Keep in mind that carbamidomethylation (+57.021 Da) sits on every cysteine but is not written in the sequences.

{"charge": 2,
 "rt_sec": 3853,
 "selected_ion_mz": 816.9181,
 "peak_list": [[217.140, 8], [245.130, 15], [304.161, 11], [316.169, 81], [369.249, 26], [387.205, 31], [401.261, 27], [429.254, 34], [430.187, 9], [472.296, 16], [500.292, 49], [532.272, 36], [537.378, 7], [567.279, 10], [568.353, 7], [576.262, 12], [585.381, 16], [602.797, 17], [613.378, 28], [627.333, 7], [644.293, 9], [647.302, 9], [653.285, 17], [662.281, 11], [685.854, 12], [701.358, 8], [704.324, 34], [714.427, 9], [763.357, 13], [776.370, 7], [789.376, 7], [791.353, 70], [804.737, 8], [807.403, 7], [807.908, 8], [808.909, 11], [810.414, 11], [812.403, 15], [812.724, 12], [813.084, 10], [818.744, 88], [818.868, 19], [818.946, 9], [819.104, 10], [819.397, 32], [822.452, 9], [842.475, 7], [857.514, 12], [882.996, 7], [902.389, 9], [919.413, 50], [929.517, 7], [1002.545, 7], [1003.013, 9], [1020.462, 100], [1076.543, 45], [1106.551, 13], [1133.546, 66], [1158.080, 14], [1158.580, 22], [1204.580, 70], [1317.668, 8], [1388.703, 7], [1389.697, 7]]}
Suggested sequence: MLAIALTQSGDLDER
How sure: confident, 99%
Lower-ranked matches: none
Modifications: none | Formula: C68H117N19O25S | Monoisotopic mass: 1631.8189 Da | Mass error: +1.7 ppm | Explained intensity: 62% | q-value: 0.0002 | Observed mass: 1631.822 Da
Explained peaks: 1020.462 y9, 316.169 b3, 791.353 y7, 1204.580 y11, 1133.546 y10, 919.413 y8, 500.292 b5, 532.272 y4, 429.254 b4, 704.324 y6, 613.378 b6, 401.261 a4, 369.249 int(LAIA), 602.797 y11 2+, 585.381 a6, 472.296 a5, 245.130 b2, 685.854 y13-H2O 2+, 304.161 y2, 567.279 y10 2+, 647.302 y5, 902.389 y8-NH3, 714.427 b7, 1317.668 y12, 807.908 prec-H2O 2+, 217.140 a2, 1389.697 y13 13C, 929.517 b9, 1388.703 y13, 842.475 b8

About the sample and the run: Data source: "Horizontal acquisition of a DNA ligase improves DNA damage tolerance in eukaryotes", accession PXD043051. Organism of origin: Adineta vaga. Conditions of this sample: material: whole animal soluble protein extract. The proteins were cleaved with trypsin. Spectrometer: timsTOF Pro.